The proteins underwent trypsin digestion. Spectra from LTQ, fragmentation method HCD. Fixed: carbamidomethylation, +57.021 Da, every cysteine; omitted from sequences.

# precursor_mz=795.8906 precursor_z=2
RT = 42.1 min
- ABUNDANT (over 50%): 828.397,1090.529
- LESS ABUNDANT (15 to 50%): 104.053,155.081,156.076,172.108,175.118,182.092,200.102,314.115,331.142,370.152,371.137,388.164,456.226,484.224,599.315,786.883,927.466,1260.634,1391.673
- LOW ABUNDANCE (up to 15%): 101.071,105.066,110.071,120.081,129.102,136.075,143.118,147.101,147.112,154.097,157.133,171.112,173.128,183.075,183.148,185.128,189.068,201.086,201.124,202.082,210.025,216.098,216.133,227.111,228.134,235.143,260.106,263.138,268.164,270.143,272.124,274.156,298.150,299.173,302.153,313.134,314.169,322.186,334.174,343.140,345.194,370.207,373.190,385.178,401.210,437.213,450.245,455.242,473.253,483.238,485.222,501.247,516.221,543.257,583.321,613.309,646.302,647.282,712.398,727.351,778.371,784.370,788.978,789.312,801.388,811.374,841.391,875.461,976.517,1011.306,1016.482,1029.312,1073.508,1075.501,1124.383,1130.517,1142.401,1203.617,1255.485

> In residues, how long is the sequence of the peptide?
13 amino acid residues.

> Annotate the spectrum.
101.071 -> a1, 104.053 -> imm M, 120.081 -> imm F, 136.075 -> imm Y, 143.118 -> int. GI-CO, 171.112 -> int. GI, 172.108 -> a2, 173.128 -> int. VT-CO, 175.118 -> y1, 182.092 -> b2-H2O, 183.075 -> b2-NH3, 189.068 -> int. MG, 200.102 -> b2, 201.124 -> int. VT, 216.098 -> int. TN, 235.143 -> int. YV-CO, 260.106 -> int. AMG, 263.138 -> int. YV, 302.153 -> int. MGI, 313.134 -> b3-H2O, 314.115 -> b3-NH3, 322.186 -> y2, 331.142 -> b3, 334.174 -> int. GIY, 370.152 -> b4-H2O, 371.137 -> b4-NH3, 373.190 -> int. AMGI, 388.164 -> b4, 450.245 -> y3, 473.253 -> a5, 483.238 -> b5-H2O, 484.224 -> b5-NH3, 501.247 -> b5, 613.309 -> y4, 646.302 -> b6-H2O, 647.282 -> b6-NH3, 727.351 -> y5, 786.883 -> precursor-H2O^2, 811.374 -> y6-NH3, 828.397 -> y6, 927.466 -> y7, 1073.508 -> y8-NH3, 1090.529 -> y8, 1203.617 -> y9, 1260.634 -> y10, 1391.673 -> y11

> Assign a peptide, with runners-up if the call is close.
1. QAMGIYVTNYQFR | almost certain

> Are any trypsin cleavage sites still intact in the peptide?
None.